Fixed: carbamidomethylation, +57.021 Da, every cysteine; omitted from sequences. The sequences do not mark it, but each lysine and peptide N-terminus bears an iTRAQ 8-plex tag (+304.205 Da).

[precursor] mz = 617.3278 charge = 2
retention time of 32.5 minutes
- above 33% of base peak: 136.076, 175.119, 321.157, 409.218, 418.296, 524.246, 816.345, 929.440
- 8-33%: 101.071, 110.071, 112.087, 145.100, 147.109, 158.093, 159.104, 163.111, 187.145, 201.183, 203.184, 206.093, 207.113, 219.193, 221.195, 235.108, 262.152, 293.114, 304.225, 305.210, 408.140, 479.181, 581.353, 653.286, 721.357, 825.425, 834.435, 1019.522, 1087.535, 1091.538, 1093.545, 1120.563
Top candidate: IYEDAYR, probability 90%
PTMs: only the fixed ones
Elemental formula: C49[13C]7H84N13[15N]O17
Calculated mass: 1232.6344 Da
Mass error: +5.4 ppm
Explained intensity: 61%
Order taken from the database: A5-Y6
Fragment annotation:
- R-NH3 immonium, 112.09
- Y immonium, 136.08
- y1-NH3, 158.09
- y1, 175.12
- int(AY-CO), 207.11
- int(AY), 235.11
- int(YE), 293.11
- whole tag, 305.21
- y2-NH3, 321.16
- int(YED), 408.14
- y3, 409.22
- b1, 418.30
- y4, 524.25
- b2, 581.35
- y5, 653.29
- y6, 816.35
- b4, 825.43

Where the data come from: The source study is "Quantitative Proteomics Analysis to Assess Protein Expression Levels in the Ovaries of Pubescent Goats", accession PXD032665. Sample species: Capra hircus. Conditions of this sample: strain: Anhui white goat; material: ovary; itraq mix: prepubertal and pubertal ovaries. Enzyme used for proteolysis: trypsin. Data acquired on Q Exactive HF.